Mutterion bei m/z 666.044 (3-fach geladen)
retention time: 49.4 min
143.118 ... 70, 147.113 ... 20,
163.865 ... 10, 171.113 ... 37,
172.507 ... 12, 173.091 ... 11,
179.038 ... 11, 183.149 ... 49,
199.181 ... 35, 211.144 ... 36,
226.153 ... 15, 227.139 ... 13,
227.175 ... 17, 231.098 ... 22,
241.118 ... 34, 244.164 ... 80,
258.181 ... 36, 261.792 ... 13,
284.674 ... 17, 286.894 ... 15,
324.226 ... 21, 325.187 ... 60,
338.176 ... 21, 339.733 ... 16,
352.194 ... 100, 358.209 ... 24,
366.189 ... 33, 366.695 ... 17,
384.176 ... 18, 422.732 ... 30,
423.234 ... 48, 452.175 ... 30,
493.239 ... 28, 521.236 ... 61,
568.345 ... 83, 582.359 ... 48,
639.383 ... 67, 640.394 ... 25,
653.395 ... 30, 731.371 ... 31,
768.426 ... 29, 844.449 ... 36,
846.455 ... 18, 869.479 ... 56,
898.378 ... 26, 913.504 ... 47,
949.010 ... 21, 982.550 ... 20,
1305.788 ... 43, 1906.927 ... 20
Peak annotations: 147.113 -> y1 +K, 244.164 -> y2 +P, 358.209 -> y3 +N, 568.345 -> y5 +PL, 284.674 -> y5^2+, 639.383 -> y6 +A, 768.426 -> y7 +E, 869.479 -> y8 +T, 982.550 -> y9 +L, 1305.788 -> y12 +PIL, 653.395 -> y12^2+, 913.504 -> y16^2+, 949.010 -> y17^2+ +A, 171.113 -> b2 +VA, 226.153 -> y2-18, 227.139 -> y2-17, 143.118 -> a2, 324.226 -> internal-PIL, 325.187 -> internal-PLN, 384.176 -> internal-PE(+14.02)E(+14.02), 521.236 -> internal-PE(+14.02)E(+14.02)H, 731.371 -> internal-PE(+14.02)E(+14.02)HPI
Proposed sequence: VAPE(+14.02)E(+14.02)HPILLTEAPLNPK (probable)
Mods: methylation on E4 and methylation on E5; Monoisotopic mass: 1995.1041 Da; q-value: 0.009; Neutral mass: 1995.110 Da

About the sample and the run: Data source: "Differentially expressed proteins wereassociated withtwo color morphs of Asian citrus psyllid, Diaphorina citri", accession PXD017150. The sample analysed here came from Diaphorina citri. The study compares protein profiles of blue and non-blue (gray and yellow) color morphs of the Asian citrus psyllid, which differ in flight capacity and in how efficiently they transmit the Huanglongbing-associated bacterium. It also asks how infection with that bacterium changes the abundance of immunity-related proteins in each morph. Digestion enzyme: trypsin. Spectrometer: Q Exactive.